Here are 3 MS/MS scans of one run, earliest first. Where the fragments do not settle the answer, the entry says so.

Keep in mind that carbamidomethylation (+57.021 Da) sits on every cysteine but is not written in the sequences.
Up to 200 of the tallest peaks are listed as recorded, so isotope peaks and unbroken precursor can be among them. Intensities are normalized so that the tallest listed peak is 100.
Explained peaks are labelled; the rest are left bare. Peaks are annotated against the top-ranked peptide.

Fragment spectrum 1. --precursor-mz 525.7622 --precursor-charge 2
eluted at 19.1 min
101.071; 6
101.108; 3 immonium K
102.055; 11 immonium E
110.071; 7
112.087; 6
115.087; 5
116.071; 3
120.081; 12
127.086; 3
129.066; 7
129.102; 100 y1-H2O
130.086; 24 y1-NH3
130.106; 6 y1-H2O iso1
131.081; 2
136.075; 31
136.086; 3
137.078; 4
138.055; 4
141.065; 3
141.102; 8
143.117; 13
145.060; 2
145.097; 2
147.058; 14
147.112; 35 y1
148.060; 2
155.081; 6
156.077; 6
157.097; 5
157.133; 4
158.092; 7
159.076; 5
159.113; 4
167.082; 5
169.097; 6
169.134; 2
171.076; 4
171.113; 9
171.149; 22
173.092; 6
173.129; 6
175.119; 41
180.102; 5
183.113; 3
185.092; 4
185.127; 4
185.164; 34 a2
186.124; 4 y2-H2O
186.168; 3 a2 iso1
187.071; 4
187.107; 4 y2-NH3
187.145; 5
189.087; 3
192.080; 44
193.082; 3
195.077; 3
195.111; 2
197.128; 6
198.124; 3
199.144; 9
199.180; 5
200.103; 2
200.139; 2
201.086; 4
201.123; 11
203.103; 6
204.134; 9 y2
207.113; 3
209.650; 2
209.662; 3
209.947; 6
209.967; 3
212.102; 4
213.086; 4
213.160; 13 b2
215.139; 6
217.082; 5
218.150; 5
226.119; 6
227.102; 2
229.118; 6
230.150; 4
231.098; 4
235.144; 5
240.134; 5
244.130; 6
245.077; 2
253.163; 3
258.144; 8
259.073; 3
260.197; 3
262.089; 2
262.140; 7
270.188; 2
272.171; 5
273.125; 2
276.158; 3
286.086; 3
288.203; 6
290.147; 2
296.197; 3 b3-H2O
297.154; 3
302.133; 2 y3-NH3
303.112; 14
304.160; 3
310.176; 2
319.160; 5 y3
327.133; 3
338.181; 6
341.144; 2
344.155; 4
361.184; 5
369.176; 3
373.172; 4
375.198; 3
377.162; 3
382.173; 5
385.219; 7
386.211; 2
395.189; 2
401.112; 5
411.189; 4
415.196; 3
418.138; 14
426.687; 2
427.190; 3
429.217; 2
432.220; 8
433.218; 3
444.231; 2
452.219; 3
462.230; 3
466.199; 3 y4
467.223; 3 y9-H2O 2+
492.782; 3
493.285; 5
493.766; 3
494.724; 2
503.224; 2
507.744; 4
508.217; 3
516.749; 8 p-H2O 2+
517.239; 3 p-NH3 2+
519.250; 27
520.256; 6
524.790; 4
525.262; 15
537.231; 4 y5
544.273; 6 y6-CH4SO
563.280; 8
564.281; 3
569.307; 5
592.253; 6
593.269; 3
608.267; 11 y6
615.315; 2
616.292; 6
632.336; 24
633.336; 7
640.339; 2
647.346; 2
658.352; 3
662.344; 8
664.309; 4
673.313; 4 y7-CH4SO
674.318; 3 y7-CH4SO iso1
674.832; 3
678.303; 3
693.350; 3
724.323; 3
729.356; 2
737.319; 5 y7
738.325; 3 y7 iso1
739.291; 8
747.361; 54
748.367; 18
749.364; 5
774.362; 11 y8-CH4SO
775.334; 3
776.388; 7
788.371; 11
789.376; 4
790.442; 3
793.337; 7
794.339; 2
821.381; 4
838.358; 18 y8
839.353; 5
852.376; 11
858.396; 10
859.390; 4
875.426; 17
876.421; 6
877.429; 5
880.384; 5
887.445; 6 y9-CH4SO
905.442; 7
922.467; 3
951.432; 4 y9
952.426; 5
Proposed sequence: VLTEAAM[Oxidation]N[Deamidated]GK (prob. 0.99)
Share of listed intensity explained: 25% | Observed mass: 1049.510 Da | Order not shown by the fragments: none

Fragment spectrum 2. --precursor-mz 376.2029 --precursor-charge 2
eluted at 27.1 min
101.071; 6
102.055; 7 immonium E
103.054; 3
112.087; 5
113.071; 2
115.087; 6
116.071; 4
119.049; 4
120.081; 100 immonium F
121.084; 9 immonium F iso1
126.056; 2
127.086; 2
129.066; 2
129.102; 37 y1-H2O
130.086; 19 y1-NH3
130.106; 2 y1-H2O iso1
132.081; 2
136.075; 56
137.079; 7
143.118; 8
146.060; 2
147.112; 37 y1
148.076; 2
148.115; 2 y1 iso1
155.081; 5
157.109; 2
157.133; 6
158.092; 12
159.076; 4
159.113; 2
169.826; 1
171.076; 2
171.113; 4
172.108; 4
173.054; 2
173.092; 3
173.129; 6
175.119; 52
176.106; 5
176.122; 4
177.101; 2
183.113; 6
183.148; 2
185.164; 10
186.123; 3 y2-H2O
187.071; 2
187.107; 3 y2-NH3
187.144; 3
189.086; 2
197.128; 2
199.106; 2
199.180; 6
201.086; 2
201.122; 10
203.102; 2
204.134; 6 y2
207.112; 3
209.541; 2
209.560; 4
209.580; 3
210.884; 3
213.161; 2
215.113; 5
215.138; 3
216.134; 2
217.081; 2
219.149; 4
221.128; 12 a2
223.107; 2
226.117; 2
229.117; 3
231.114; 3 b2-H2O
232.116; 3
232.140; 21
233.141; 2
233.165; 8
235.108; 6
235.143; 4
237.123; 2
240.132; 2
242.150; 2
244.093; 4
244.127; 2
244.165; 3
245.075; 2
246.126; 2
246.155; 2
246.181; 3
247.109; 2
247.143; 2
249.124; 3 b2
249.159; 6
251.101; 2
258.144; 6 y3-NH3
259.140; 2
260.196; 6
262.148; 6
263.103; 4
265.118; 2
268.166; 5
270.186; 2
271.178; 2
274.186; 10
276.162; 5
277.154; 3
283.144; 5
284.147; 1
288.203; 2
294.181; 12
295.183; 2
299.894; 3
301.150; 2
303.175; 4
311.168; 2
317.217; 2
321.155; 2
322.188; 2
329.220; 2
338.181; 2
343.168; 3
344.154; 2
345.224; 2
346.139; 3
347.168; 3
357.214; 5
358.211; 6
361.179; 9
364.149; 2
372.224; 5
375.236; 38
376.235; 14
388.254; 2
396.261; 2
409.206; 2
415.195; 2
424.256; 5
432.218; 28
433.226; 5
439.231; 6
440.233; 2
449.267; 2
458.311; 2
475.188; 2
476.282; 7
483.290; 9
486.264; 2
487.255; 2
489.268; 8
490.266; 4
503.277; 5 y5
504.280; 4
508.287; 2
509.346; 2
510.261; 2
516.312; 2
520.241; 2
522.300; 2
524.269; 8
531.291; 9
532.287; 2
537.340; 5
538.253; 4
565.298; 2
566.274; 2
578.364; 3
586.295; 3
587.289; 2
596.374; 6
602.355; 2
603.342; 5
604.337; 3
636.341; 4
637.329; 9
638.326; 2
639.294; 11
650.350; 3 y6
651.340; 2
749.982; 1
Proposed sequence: TFVEAGK (prob. 0.35); or TFN[Deamidated]AGLK (prob. 0.25); or another sequence or form (prob. 0.40)
Another sequence also explains some of the peaks.
Observed mass: 750.391 Da

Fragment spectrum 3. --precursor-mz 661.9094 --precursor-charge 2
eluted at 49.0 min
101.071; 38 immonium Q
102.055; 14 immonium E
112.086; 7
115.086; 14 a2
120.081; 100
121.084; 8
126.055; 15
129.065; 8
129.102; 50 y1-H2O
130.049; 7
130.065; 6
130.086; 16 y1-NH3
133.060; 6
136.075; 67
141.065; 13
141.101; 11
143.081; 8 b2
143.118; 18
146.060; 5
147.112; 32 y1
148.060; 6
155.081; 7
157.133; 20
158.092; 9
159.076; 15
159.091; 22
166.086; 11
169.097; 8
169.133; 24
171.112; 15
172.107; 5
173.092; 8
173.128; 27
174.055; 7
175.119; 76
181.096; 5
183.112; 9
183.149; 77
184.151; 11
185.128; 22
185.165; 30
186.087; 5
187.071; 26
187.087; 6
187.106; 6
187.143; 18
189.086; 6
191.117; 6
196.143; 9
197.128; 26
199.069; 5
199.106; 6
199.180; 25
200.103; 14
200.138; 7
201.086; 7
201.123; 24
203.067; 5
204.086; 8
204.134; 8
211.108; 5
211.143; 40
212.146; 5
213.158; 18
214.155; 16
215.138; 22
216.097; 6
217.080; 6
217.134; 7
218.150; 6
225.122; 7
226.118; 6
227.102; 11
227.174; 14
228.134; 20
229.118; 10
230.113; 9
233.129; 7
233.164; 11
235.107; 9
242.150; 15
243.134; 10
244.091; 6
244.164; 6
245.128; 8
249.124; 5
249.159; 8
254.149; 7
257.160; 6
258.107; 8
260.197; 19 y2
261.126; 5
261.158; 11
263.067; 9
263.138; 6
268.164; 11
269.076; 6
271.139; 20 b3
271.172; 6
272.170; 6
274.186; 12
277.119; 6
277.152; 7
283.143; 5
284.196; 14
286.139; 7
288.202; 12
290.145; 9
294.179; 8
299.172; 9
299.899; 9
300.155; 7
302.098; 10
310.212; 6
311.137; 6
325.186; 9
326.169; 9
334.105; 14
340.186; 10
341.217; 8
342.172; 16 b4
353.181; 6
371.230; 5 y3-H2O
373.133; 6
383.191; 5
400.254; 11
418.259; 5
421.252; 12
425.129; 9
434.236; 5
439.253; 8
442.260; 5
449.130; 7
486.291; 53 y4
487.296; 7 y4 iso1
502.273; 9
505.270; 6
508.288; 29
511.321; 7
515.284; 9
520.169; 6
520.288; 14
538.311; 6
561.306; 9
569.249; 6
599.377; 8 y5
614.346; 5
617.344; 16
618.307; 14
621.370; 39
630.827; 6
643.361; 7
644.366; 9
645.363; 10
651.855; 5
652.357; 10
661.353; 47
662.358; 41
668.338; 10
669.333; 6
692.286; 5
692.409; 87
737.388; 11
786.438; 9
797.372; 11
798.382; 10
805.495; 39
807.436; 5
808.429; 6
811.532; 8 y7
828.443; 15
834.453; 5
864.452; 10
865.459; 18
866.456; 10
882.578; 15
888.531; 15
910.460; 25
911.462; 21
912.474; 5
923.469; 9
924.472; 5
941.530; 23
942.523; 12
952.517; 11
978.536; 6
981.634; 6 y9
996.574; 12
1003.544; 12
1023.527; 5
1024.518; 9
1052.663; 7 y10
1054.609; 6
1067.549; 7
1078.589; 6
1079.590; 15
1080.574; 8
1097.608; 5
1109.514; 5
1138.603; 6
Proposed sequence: AAQAVALVIPELK (prob. 0.75); or another sequence or form (prob. 0.25)
Observed mass: 1321.804 Da

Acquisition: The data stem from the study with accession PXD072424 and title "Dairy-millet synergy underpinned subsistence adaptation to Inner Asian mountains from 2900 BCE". Sample conditions: organism: Homo sapiens; material: dental calculus; extract: EDTA demineralization, FASP tryptic digest. Proteins were digested with trypsin. Tandem mass spectra were obtained on Q Exactive HF.